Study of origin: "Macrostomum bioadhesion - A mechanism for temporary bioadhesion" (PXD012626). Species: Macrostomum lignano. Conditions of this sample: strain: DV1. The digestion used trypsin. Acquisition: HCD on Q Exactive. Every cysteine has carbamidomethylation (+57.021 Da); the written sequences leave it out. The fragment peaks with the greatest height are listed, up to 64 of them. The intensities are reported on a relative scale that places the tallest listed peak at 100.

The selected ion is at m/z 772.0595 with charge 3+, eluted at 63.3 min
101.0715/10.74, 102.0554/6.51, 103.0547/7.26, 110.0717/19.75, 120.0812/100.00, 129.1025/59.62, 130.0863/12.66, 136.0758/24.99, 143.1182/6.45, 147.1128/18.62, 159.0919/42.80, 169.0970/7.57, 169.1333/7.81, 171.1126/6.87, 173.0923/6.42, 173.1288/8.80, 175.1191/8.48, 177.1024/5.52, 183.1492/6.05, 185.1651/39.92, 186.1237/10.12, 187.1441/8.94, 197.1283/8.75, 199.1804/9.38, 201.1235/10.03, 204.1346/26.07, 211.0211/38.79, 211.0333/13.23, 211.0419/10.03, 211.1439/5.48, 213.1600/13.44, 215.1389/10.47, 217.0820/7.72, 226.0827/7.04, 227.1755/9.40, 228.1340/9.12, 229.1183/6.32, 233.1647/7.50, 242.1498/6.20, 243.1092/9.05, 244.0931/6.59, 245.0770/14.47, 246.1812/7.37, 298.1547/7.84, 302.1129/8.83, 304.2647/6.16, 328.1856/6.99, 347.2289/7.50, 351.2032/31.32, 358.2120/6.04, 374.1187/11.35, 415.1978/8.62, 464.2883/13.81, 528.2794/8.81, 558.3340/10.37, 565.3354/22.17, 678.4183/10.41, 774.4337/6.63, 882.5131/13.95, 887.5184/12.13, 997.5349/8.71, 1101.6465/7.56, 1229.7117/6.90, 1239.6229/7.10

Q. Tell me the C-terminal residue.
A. Residue: lysine (K).

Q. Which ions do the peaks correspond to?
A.
* 147.1128 = y1
* 204.1346 = y2
* 351.2032 = y3
* 464.2883 = y4
* 565.3354 = y5
* 678.4183 = y6
* 882.5131 = y8
* 997.5349 = y9
* 213.1600 = b2
* 328.1856 = b3
* 129.1025 = y1-H2O
* 130.0863 = y1-NH3
* 186.1237 = y2-H2O
* 185.1651 = a2
* 374.1187 = int DEE
* 101.0715 = Q immonium
* 102.0554 = E immonium
* 120.0812 = F immonium

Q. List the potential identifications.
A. LVDEEATGFINQDGFLTLFGK [99%]

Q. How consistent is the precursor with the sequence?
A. The expected m/z is 772.0582, making the error +1.6 ppm.